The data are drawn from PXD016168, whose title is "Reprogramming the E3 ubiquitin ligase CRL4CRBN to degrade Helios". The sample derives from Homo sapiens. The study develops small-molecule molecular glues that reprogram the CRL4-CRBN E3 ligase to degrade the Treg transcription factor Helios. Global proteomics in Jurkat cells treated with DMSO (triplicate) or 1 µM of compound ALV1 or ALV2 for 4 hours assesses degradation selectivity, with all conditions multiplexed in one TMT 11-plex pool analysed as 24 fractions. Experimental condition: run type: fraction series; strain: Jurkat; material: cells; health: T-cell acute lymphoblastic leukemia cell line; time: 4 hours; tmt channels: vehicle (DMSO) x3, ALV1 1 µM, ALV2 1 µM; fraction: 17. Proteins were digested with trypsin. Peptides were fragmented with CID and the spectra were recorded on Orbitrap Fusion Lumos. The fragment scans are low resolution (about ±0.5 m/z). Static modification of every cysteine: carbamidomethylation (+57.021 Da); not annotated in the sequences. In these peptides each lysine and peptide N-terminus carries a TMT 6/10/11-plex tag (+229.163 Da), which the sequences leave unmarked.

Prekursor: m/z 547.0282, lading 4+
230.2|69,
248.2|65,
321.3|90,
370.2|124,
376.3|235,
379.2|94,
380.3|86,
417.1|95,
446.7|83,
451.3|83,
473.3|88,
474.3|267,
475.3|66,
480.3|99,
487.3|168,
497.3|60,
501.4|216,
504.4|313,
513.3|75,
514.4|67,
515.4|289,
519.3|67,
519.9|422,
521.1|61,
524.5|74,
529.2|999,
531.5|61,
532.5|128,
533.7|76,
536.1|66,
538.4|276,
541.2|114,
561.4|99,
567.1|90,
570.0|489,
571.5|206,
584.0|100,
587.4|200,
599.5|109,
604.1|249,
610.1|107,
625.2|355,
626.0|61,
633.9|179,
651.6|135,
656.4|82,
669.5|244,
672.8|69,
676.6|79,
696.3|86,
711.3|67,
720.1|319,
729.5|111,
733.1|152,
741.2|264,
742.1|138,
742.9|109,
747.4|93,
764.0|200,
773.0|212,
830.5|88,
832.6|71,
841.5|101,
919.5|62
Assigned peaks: 570.0 is y7^2+; 720.1 is y10^2+; 504.4 is y2; 515.4 is b7-18^2+; 474.3 is b2; 669.5 is y9^2+; 376.3 is y1; 501.4 is y6^2+; 773.0 is b11^2+; 587.4 is b3; 764.0 is b11-18^2+; 633.9 is y8^2+; 487.3 is y2-17; 729.5 is b10^2+ or b4-18; 841.5 is y5 or b12^2+; 584.0 is b8-18^2+; 747.4 is b4; 321.3 is y3^2+; 830.5 is b5-18; 524.5 is b7^2+; 832.6 is b12-18^2+; 672.8 is b9^2+; 475.3 is b2 M+1; 919.5 is b6
Sequence: EDICTAQHCISHQK
Estimated probability: 0.99
Mass error: +0.7 ppm | Intensity explained: 43% | Residues the ladder does not order: E1-D2, I10-S11